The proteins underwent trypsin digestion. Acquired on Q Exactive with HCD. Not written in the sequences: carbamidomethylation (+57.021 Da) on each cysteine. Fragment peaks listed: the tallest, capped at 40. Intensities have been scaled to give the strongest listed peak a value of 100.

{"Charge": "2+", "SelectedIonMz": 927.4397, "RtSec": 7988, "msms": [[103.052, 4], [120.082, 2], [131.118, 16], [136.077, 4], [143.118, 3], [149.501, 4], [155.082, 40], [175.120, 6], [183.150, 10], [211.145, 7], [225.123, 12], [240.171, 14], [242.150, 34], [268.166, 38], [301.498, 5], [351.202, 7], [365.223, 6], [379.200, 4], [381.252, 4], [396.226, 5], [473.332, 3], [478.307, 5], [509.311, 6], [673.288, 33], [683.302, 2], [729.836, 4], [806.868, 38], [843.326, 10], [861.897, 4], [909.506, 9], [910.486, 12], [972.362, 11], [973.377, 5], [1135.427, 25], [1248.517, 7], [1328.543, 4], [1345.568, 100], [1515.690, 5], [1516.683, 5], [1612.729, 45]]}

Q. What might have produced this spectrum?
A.
#1 IQPGLPIYECNSFCR (confidence 99%)

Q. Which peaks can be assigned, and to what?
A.
- immonium F, 120.082
- immonium Y, 136.077
- internal-PG, 155.082
- y1, 175.120
- internal-LP-CO, 183.150
- internal-LP, 211.145
- b2-NH3, 225.123
- b2, 242.150
- internal-PGL, 268.166
- b4-NH3, 379.200
- internal-GLPI, 381.252
- b4, 396.226
- internal-PGLPI, 478.307
- b5, 509.311
- y10(2+), 673.288
- y5, 683.302
- y11(2+), 729.836
- y13(2+), 806.868
- y6, 843.326
- y14-H2O(2+), 861.897
- y7, 972.362
- y8, 1135.427
- y9, 1248.517
- y10-NH3, 1328.543
- y10, 1345.568
- y12, 1515.690
- y12 iso1, 1516.683
- y13, 1612.729

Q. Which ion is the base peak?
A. The signal at m/z 1345.568 corresponds to y10, namely the last 10 residues (PIYECNSFCR), charge 1+.

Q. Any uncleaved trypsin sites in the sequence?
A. The peptide contains none.

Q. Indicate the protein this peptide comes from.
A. Histone-lysine N-methyltransferase SUV39H2 (SUV39H2, Q5F3W5, Gallus gallus), residues 216 to 230.